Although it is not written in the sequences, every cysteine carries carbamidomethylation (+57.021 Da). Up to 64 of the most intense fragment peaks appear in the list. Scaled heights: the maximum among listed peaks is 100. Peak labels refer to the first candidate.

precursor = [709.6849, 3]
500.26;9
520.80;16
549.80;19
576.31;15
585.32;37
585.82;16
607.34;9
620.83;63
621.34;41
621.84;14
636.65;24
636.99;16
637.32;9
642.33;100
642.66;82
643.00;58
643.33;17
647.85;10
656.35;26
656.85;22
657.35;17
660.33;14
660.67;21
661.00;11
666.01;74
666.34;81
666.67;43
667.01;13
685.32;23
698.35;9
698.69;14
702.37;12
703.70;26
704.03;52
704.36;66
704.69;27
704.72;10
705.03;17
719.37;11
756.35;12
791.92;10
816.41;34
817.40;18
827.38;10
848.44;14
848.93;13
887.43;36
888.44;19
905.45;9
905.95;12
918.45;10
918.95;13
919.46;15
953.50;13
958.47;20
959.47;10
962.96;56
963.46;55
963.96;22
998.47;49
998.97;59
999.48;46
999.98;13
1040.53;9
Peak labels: b9^2 at 520.80 | b10^2 at 585.32 | b11^2 at 620.83 | b17^3 at 642.66 | b12^2 at 656.35 | b18^3 at 666.34 | y6 at 702.37 | precursor-H2O^3 at 704.03 | y7 at 816.41 | y7 M+1 at 817.40 | b15^2 at 848.44 | y8 at 887.43 | y8 M+1 at 888.44 | b16^2 at 905.45 | y17^2 at 918.45 | b8 at 953.50 | y9 at 958.47 | y9 M+1 at 959.47 | b17^2 at 962.96 | b18^2 at 998.97 | b9 at 1040.53
Sequences that fit:
- YKSKFADLSEAANRNNDAL, 99%
Calculated mass: 2126.0392 Da
Intensity explained: 39%
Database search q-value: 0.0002
Species: Homo sapiens
Neutral mass: 2126.033 Da
Residues the ladder does not order: Y1-K2, S3-L8, R14-N15

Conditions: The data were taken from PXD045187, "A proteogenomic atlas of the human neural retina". Sample organism: Homo sapiens. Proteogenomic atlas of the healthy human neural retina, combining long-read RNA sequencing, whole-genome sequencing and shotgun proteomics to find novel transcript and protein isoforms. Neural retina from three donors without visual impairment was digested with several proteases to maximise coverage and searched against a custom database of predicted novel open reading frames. The sample: material: neural retina; clinical group: healthy (no visual impairment). The peptides come from proteins digested with chymotrypsin. The experiment used timsTOF Pro 2 as its mass spectrometer. Fragments were measured at unit resolution, so match them within 0.5 m/z.